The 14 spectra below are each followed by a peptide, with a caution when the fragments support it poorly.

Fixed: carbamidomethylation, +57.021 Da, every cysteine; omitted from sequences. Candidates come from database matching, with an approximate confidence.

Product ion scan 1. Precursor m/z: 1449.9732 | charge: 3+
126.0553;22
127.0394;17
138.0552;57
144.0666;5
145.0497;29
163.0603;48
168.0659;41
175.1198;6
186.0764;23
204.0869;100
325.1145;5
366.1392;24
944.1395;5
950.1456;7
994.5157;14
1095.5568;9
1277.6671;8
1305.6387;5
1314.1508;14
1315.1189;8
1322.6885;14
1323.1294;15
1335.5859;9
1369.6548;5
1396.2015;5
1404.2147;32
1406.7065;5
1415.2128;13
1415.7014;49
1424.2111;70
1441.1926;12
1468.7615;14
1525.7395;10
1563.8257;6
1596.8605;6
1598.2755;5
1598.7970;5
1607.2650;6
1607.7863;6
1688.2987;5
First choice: QGN[Glycan:HexNAc2Hex8]GTFVQTDKPLYTPGQQVYFR via the M+1 peak
Reliability: very likely, 90%
Formula: C184H284N34O86
Theoretical neutral mass: 4345.8895 Da
Protein's organism: Homo sapiens
Fragment matches:
  175.1198 y1 +R
  994.5157 y8
  1095.5568 y9 +T
  1468.7615 y12 +PLY
  1596.8605 y13 +K
  138.0552 HexNAc fragment
  144.0666 HexNAc fragment
  168.0659 HexNAc-2H2O
  186.0764 HexNAc-H2O
  204.0869 HexNAc
  366.1392 HexHexNAc
  1424.2111 Y1^2
  1525.7395 Y2^2

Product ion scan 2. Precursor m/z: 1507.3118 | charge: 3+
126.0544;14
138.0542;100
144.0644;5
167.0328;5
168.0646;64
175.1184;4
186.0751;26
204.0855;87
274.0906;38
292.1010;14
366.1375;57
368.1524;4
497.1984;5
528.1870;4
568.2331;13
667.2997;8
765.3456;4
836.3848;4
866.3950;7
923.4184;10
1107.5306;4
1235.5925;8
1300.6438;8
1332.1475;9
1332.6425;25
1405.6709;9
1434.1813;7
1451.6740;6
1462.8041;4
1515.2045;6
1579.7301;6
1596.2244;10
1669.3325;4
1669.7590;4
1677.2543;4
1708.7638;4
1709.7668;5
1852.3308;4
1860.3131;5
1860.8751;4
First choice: unknown

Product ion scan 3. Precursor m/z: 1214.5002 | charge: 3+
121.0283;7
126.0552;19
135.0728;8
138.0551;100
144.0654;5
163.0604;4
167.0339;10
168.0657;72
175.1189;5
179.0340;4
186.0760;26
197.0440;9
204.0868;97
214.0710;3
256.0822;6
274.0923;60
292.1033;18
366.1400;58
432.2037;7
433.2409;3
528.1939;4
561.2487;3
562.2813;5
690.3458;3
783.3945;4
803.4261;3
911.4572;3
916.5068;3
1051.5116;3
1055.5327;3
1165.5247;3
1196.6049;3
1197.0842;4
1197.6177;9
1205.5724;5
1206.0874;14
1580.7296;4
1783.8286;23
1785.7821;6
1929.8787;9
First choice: TFNLN[Glycan:HexNAc4Hex5Fuc1NeuAc1]TTEVEPCR via the M+1 peak
Reliability: very likely, 90%
Formula: C145H234N24O81S
Theoretical neutral mass: 3639.4650 Da
Protein's organism: Homo sapiens
Fragment matches:
  175.1189 y1 +R
  432.2037 y3 +PC
  561.2487 y4 +E
  138.0551 HexNAc fragment
  144.0654 HexNAc fragment
  168.0657 HexNAc-2H2O
  186.0760 HexNAc-H2O
  204.0868 HexNAc
  274.0923 NeuAc-H2O
  292.1033 NeuAc
  366.1400 HexHexNAc
  528.1939 Hex2HexNAc
  1580.7296 Y0
  1783.8286 Y1
  1929.8787 Y1+Fuc

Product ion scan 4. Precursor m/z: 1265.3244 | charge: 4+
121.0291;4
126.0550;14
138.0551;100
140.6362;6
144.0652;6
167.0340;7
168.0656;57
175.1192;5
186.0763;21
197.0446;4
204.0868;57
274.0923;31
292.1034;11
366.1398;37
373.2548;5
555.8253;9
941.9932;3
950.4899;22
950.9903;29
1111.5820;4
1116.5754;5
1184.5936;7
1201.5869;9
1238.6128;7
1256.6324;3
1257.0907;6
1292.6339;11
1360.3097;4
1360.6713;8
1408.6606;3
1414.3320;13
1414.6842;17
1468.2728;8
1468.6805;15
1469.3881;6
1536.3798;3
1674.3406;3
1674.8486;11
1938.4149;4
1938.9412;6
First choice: no confident match

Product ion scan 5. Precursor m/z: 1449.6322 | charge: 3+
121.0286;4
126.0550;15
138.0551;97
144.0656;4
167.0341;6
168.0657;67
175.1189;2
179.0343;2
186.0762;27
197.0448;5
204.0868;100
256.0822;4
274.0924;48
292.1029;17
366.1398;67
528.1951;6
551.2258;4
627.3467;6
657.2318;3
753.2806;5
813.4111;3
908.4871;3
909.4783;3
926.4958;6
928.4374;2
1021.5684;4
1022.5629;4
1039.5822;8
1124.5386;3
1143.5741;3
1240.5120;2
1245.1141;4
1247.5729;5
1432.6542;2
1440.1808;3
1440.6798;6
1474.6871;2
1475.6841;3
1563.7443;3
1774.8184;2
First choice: IESINQQLLPLGN[Glycan:HexNAc4Hex5Fuc1NeuAc1]ISDNM[Oxidation]DR via the M+1 peak
Reliability: very likely, 90%
Formula: C174H289N33O92S
Theoretical neutral mass: 4344.8671 Da
Protein's organism: Homo sapiens
Fragment matches:
  175.1189 y1 +R
  551.2258 y4 +NM[Oxidation]D
  753.2806 y6 +SD
  1247.5729 y11
  813.4111 b7
  926.4958 b8 +L
  1039.5822 b9 +L
  908.4871 b8-H2O
  909.4783 b8-NH3
  1021.5684 b9-H2O
  1022.5629 b9-NH3
  138.0551 HexNAc fragment
  144.0656 HexNAc fragment
  168.0657 HexNAc-2H2O
  186.0762 HexNAc-H2O
  204.0868 HexNAc
  274.0924 NeuAc-H2O
  292.1029 NeuAc
  366.1398 HexHexNAc
  528.1951 Hex2HexNAc
  657.2318 HexHexNAcNeuAc
  1143.5741 Y0^2
  1245.1141 Y1^2

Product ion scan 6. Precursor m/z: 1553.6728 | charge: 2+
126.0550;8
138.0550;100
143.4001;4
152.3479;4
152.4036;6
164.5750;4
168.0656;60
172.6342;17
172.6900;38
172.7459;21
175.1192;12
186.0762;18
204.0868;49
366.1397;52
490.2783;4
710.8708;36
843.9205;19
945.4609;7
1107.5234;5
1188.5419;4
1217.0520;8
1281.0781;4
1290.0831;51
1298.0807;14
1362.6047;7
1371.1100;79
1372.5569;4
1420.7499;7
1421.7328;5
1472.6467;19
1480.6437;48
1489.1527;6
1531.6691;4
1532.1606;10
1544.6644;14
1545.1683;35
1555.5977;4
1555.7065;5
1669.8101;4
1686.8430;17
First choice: none found

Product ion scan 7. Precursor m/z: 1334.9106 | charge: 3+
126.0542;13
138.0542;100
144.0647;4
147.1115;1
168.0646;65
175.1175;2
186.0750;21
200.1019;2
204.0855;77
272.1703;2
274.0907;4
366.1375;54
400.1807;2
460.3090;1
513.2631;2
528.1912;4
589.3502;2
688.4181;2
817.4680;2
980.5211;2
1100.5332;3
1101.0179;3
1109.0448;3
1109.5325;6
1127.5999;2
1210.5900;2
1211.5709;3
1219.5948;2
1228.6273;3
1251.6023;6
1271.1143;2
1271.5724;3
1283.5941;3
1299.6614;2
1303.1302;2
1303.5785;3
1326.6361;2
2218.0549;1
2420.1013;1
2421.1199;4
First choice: unknown

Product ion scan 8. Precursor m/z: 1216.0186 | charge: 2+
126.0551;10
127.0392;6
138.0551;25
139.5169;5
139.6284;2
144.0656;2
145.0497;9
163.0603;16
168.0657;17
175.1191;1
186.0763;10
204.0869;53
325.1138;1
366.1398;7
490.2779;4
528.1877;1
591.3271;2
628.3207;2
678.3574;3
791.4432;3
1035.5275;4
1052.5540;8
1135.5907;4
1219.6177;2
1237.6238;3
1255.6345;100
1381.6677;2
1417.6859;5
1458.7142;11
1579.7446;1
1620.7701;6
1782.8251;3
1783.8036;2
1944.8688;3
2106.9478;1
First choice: FN[Glycan:HexNAc2Hex6]ISTPAFR
Reliability: very likely, 90%
Formula: C101H159N15O53
Theoretical neutral mass: 2430.0208 Da
Protein's organism: Homo sapiens
Fragment matches:
  175.1191 y1 +R
  490.2779 y4 +PAF
  591.3271 y5 +T
  678.3574 y6 +S
  791.4432 y7 +I
  138.0551 HexNAc fragment
  144.0656 HexNAc fragment
  168.0657 HexNAc-2H2O
  186.0763 HexNAc-H2O
  204.0869 HexNAc
  366.1398 HexHexNAc
  528.1877 Hex2HexNAc
  628.3207 Y1^2
  1052.5540 Y0
  1255.6345 Y1
  1458.7142 Y2
  1620.7701 Y3
  1782.8251 Y4
  1944.8688 Y5

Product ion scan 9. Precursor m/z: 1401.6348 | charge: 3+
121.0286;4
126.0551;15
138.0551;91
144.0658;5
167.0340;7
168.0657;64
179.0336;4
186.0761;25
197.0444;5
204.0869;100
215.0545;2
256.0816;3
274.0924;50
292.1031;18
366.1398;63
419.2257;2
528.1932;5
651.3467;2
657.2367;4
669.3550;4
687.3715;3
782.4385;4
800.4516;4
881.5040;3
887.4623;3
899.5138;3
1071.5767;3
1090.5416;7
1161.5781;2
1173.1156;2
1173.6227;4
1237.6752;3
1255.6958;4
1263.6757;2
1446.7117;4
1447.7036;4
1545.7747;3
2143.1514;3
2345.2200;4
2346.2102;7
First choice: not identified

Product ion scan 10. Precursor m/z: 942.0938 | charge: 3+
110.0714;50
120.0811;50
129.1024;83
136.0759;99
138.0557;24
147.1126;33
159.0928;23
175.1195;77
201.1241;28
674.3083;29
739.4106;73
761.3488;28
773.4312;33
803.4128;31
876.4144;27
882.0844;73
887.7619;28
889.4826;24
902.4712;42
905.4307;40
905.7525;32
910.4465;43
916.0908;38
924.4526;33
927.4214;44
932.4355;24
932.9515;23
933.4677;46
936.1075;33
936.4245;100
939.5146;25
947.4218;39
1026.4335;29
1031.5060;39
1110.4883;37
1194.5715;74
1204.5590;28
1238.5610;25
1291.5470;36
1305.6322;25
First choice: none found

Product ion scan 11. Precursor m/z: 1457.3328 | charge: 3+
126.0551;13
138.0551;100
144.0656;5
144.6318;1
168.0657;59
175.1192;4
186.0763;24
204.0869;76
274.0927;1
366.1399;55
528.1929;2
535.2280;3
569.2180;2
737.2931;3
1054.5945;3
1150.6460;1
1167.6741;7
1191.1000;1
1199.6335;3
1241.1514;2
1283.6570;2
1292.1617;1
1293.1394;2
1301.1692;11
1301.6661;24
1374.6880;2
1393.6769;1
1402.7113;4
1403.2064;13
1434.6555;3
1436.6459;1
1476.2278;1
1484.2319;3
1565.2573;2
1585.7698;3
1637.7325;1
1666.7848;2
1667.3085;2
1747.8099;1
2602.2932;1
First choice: KIESINQQLLPLGNISDNMDR, glycosylated (about 1972 Da of glycan, composition uncertain)
Reliability: very likely, 90%
Fragment matches:
  175.1192 y1 +R
  535.2280 y4 +NMD
  737.2931 y6 +SD
  1585.7698 y14
  1054.5945 b9
  1167.6741 b10 +L
  1150.6460 b10-NH3
  138.0551 HexNAc fragment
  144.0656 HexNAc fragment
  168.0657 HexNAc-2H2O
  186.0763 HexNAc-H2O
  204.0869 HexNAc
  366.1399 HexHexNAc
  528.1929 Hex2HexNAc
  1199.6335 Y0^2
  1301.1692 Y1^2
  1402.7113 Y2^2
  1301.6661 Y1^2+i
  1403.2064 Y2^2+i

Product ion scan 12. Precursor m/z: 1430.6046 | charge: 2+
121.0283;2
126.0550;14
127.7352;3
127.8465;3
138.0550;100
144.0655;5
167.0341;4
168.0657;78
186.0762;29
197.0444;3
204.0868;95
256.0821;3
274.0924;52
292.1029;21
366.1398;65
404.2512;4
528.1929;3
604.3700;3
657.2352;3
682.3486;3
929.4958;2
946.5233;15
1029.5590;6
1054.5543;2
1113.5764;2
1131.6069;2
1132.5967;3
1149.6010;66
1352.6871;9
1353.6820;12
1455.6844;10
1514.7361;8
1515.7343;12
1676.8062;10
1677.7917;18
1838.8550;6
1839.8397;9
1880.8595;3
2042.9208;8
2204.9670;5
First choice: LN[Glycan:HexNAc4Hex5NeuAc1]DTVGVTK
Reliability: very likely, 90%
Formula: C113H190N16O68
Theoretical neutral mass: 2859.1901 Da
Protein's organism: Homo sapiens
Fragment matches:
  404.2512 y4
  604.3700 y6 +TV
  682.3486 b7-NH3
  138.0550 HexNAc fragment
  144.0655 HexNAc fragment
  168.0657 HexNAc-2H2O
  186.0762 HexNAc-H2O
  204.0868 HexNAc
  274.0924 NeuAc-H2O
  292.1029 NeuAc
  366.1398 HexHexNAc
  528.1929 Hex2HexNAc
  657.2352 HexHexNAcNeuAc
  946.5233 Y0
  1149.6010 Y1
  1352.6871 Y2
  1514.7361 Y3
  1676.8062 Y4
  1838.8550 Y5
  1353.6820 Y2+i
  1515.7343 Y3+i

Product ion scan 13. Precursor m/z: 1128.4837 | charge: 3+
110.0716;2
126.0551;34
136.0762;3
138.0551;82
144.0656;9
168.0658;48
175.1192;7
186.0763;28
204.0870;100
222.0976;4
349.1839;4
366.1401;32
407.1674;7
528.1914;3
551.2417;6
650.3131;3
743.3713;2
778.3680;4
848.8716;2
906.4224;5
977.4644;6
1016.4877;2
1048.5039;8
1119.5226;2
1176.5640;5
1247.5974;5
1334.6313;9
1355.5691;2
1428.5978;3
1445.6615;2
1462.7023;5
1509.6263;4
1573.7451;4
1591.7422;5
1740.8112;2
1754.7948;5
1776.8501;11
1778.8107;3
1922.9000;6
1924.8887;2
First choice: N[Glycan:HexNAc5Hex4Fuc1]ATASLWSGPGLEDR
Reliability: very likely, 90%
Formula: C137H219N25O73
Theoretical neutral mass: 3382.4193 Da
Protein's organism: Homo sapiens
Fragment matches:
  175.1192 y1 +R
  743.3713 y7
  1016.4877 y9 +WS
  138.0551 HexNAc fragment
  144.0656 HexNAc fragment
  168.0658 HexNAc-2H2O
  186.0763 HexNAc-H2O
  204.0870 HexNAc
  366.1401 HexHexNAc
  528.1914 Hex2HexNAc
  1573.7451 Y0
  1776.8501 Y1
  1922.9000 Y1+Fuc

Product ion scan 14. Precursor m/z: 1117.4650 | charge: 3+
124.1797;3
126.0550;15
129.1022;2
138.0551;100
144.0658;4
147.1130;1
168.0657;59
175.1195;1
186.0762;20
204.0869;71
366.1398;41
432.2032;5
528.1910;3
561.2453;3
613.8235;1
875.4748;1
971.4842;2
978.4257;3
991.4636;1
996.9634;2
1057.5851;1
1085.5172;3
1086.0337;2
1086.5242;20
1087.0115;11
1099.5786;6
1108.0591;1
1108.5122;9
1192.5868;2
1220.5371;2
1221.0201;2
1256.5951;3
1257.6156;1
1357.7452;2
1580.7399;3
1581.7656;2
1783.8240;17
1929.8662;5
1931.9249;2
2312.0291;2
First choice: TFNLN[Glycan:HexNAc4Hex5Fuc1]TTEVEPCR via the M+1 peak
Reliability: very likely, 90%
Formula: C134H217N23O73S
Theoretical neutral mass: 3348.3696 Da
Protein's organism: Homo sapiens
Fragment matches:
  175.1195 y1 +R
  432.2032 y3 +PC
  561.2453 y4 +E
  991.4636 y8
  138.0551 HexNAc fragment
  144.0658 HexNAc fragment
  168.0657 HexNAc-2H2O
  186.0762 HexNAc-H2O
  204.0869 HexNAc
  366.1398 HexHexNAc
  528.1910 Hex2HexNAc
  1580.7399 Y0
  1783.8240 Y1
  1929.8662 Y1+Fuc

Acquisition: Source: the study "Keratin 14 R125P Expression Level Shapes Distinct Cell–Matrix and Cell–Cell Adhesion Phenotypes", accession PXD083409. Sample from Homo sapiens. Proteins were cut into peptides with trypsin. Spectra from Q Exactive HF.